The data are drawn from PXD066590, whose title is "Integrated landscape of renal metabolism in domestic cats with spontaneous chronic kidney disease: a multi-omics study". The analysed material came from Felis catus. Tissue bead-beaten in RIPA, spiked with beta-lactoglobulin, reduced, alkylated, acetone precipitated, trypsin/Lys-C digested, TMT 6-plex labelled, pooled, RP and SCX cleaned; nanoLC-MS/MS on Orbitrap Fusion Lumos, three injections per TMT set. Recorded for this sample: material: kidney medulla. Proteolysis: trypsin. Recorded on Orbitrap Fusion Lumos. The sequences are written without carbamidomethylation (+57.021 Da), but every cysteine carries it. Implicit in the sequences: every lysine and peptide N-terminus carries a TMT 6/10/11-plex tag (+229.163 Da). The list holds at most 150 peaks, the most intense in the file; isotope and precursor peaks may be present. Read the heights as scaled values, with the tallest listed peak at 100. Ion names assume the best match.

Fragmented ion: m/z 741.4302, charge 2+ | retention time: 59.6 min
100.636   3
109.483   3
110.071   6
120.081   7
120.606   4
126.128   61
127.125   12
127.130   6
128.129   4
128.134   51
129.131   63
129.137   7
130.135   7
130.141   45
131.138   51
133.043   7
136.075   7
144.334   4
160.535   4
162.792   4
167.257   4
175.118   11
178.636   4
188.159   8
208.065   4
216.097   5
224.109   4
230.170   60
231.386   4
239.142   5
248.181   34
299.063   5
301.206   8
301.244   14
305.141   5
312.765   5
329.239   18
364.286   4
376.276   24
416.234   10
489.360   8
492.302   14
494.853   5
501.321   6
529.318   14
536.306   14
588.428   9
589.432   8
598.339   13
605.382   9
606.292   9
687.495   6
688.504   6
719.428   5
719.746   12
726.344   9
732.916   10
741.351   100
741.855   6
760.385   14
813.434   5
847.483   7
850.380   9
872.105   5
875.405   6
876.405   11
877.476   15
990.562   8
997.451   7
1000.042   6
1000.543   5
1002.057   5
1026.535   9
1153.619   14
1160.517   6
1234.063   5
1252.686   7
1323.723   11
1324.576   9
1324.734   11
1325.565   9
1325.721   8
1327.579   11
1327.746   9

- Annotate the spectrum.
  y1 +K	376.276
y2 +C	536.306
y5 +NQV	877.476
y6 +I	990.562
y7 +Y	1153.619
b1 +V	329.239
b2 +Y	492.302
b3 +I	605.382
b4 +N	719.428
b5 +Q	847.483
a1	301.244
prec-NH3++	732.916
C(cam) immonium	133.043
Y immonium	136.075
whole tag	230.170
reporter	126.128
reporter	127.125
reporter	127.130
reporter	128.129
reporter	128.134
reporter	129.131
reporter	129.137
reporter	130.135
reporter	130.141
reporter	131.138

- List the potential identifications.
  VYINQVCK
Estimated confidence: high, 99%

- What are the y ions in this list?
  y1, y2, y5, y6 and y7.

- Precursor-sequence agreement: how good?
  Theory gives m/z 741.4312; the error is then -1.3 ppm.

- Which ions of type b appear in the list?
  b1, b2, b3, b4 and b5.

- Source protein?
  Armadillo repeat-containing domain-containing protein (LYPLA2, A0ABI7XYJ4), residues 205 to 212.